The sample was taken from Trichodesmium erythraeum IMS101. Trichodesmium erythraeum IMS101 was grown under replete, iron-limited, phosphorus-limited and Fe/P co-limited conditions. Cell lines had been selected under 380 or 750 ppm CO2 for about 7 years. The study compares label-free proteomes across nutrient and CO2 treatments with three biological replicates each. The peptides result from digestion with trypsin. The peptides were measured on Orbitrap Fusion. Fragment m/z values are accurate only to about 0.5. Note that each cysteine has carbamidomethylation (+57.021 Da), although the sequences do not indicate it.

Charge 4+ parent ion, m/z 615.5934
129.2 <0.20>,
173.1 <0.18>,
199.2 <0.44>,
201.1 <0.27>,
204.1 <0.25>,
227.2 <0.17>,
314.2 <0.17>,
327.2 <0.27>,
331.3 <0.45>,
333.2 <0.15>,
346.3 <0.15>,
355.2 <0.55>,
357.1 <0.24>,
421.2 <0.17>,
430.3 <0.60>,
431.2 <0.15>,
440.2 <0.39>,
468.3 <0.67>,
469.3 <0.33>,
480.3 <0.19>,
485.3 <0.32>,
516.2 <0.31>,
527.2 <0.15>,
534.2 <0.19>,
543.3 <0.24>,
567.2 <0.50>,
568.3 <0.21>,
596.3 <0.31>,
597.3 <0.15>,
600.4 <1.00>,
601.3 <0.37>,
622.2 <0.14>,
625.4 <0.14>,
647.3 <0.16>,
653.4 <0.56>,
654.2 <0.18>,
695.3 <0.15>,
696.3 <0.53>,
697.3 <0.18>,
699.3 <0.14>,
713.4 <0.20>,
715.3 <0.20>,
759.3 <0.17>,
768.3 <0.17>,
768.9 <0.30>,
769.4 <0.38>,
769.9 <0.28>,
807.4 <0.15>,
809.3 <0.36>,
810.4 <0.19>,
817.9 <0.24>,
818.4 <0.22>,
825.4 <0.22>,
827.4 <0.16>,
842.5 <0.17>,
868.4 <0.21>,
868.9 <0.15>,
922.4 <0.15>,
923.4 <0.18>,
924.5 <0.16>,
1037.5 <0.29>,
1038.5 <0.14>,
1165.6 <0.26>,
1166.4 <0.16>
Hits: {"RVVLQGATVEQIKDILESFEGK": 0.99}
PTMs: none
Calculated monoisotopic mass: 2458.3431 Da
Mass error: +0.6 ppm
Intensity explained: 51%
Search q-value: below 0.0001
Source protein: Uncharacterized protein (Tery_3349, Q10Z73)
Residues: 90-111
Fragment ions:
129.2 <0.20> none,
173.1 <0.18> none,
199.2 <0.44> none,
201.1 <0.27> none,
204.1 <0.25> y2,
227.2 <0.17> none,
314.2 <0.17> none,
327.2 <0.27> a3 or b6^2,
331.3 <0.45> none,
333.2 <0.15> y3,
346.3 <0.15> none,
355.2 <0.55> b3,
357.1 <0.24> none,
421.2 <0.17> none,
430.3 <0.60> none,
431.2 <0.15> none,
440.2 <0.39> a4,
468.3 <0.67> b4,
469.3 <0.33> none,
480.3 <0.19> y4,
485.3 <0.32> none,
516.2 <0.31> none,
527.2 <0.15> b10^2,
534.2 <0.19> none,
543.3 <0.24> none,
567.2 <0.50> y5,
568.3 <0.21> y5 13C,
596.3 <0.31> b5,
597.3 <0.15> b5 13C,
600.4 <1.00> none,
601.3 <0.37> none,
622.2 <0.14> y17^3,
625.4 <0.14> a6,
647.3 <0.16> none,
653.4 <0.56> b6,
654.2 <0.18> b6 13C,
695.3 <0.15> none,
696.3 <0.53> y6,
697.3 <0.18> y6 13C,
699.3 <0.14> none,
713.4 <0.20> none,
715.3 <0.20> none,
759.3 <0.17> y13-18^2,
768.3 <0.17> y13^2,
768.9 <0.30> none,
769.4 <0.38> b14^2,
769.9 <0.28> none,
807.4 <0.15> b8-18,
809.3 <0.36> y7,
810.4 <0.19> y7 13C,
817.9 <0.24> y14^2,
818.4 <0.22> none,
825.4 <0.22> b8,
827.4 <0.16> none,
842.5 <0.17> none,
868.4 <0.21> y15^2,
868.9 <0.15> none,
922.4 <0.15> y8,
923.4 <0.18> none,
924.5 <0.16> none,
1037.5 <0.29> y9,
1038.5 <0.14> y9 13C,
1165.6 <0.26> y10,
1166.4 <0.16> y10 13C